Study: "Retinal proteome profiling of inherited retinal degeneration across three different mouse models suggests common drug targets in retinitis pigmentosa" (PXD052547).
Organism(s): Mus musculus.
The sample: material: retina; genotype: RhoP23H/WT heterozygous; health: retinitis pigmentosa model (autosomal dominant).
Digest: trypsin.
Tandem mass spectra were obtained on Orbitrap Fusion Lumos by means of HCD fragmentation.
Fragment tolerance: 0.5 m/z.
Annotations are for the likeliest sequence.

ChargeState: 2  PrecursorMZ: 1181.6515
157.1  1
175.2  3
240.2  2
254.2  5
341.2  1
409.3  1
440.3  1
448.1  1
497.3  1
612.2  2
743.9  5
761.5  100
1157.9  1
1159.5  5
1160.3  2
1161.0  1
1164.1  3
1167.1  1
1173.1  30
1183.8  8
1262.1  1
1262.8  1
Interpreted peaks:
y(1) +R 175.2
y(3) +SF 409.3
y(7) 761.5
b(2) +RP 254.2
b(14)^2 743.9
p-H2O^2 1173.1
Peptide candidates:
1. RPGTLSPQPLLTPQDPAALSFR (confidence 0.90)
Modifications: none
Calculated mass: 2361.2805 Da
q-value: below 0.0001
Protein match: Purkinje cell protein 2 (Pcp2, P12660)
Location: 87-108
Species: Mus musculus
Precursor neutral mass: 2361.288 Da